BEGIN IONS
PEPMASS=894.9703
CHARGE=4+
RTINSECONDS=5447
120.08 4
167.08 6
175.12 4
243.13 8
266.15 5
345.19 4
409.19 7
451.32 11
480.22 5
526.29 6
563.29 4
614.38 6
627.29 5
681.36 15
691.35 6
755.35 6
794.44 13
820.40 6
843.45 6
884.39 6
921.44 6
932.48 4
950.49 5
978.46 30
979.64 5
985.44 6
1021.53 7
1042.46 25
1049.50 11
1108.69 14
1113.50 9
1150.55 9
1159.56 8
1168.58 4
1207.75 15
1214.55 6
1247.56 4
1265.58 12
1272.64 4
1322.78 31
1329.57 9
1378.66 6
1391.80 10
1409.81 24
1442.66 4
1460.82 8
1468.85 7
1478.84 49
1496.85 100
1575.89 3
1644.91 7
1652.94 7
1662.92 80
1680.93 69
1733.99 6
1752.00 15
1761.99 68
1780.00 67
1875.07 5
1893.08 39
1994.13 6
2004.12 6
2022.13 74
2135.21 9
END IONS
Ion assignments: 175.12 -> y(1) +R | 409.19 -> y(3) +SM[+15.9949] | 480.22 -> y(4) +A | 627.29 -> y(5) +F | 755.35 -> y(6) +Q | 884.39 -> y(7) +E | 985.44 -> y(8) +T | 1042.46 -> y(9) +G | 1113.50 -> y(10) +A | 1214.55 -> y(11) +T | 1329.57 -> y(12) +D | 1442.66 -> y(13) +L | 979.64 -> b(3) +[+304.2071]-K[+304.2071]EI | 1108.69 -> b(4) +E | 1207.75 -> b(5) +V | 1322.78 -> b(6) +D | 1409.81 -> b(7) +S | 1496.85 -> b(8) +S | 1680.93 -> b(10) +PS | 1780.00 -> b(11) +V | 1893.08 -> b(12) +L | 2022.13 -> b(13) +E | 2135.21 -> b(14) +I | 345.19 -> y(3)-CH4SO | 563.29 -> y(5)-CH4SO | 691.35 -> y(6)-CH4SO | 820.40 -> y(7)-CH4SO | 921.44 -> y(8)-CH4SO | 978.46 -> y(9)-CH4SO | 1049.50 -> y(10)-CH4SO | 1150.55 -> y(11)-CH4SO | 1265.58 -> y(12)-CH4SO | 1378.66 -> y(13)-CH4SO | 1391.80 -> b(7)-H2O | 1478.84 -> b(8)-H2O | 1575.89 -> b(9)-H2O | 1662.92 -> b(10)-H2O | 1761.99 -> b(11)-H2O | 1875.07 -> b(12)-H2O | 2004.12 -> b(13)-H2O | 1468.85 -> a(8) | 1652.94 -> a(10) | 1752.00 -> a(11) | 1994.13 -> a(13) | 243.13 -> internal-EI | 526.29 -> internal-PSVLE | 120.08 -> immonium F
Peptide: [+304.2071]-K[+304.2071]EIEVDSSPSVLEILDTAGTEQFASM[+15.9949]R
Reliability: secure
Close rivals: none
PTMs: a TMTpro tag on the N-terminus, a TMTpro tag on K1 and oxidation on M26 | Intensity explained: 88% | Bond coverage: 22 of 26 | Measured neutral mass: 3575.852 Da | Order not shown by the fragments: K1-I3, P9-S10, S25-M26

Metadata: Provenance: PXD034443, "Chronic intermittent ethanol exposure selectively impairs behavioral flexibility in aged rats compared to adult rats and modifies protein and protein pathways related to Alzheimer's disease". Sample species: Rattus norvegicus. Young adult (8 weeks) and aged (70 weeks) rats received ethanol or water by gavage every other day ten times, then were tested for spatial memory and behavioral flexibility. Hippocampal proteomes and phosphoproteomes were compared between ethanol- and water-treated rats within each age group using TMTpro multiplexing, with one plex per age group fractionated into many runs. Digestion enzyme: trypsin. Data were collected on Q Exactive HF.